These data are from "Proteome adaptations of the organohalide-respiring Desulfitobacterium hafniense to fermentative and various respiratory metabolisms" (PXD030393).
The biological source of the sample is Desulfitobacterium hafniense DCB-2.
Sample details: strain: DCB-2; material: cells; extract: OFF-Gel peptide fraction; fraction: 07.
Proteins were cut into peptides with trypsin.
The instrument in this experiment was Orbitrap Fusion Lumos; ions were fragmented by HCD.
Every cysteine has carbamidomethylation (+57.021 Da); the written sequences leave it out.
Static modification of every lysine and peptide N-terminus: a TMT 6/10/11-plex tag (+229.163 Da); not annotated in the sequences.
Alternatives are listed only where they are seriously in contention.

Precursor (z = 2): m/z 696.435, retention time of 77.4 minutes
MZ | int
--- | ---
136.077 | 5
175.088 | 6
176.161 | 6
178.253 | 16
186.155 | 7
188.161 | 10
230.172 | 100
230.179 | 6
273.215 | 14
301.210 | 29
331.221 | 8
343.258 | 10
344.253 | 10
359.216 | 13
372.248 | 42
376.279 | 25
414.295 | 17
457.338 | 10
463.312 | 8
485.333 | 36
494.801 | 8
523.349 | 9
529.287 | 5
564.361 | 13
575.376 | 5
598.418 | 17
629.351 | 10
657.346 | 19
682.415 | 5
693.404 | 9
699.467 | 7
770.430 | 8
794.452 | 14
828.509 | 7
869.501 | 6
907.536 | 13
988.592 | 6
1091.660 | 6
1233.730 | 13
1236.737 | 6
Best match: AALLTETSK
Probability: 0.99
Alternatives: -
PTMs: only the fixed ones | Chemical formula: C56[13C]8H112N12[15N]2O19 | Monoisotopic mass: 1390.8437 Da | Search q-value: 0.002 | Peptide ends: one end was not made by the enzyme | Residues the ladder does not order: none
Marked peaks: cleaved tag at 230.172, a1 at 273.215, b1 at 301.210, a2 at 344.253, b2 at 372.248, y1 at 376.279, a3 at 457.338, y2 at 463.312, b3 at 485.333, y3 at 564.361, b4 at 598.418, y4 at 693.404, b5 at 699.467, y5 at 794.452, b6 at 828.509, y6 at 907.536, y8 at 1091.660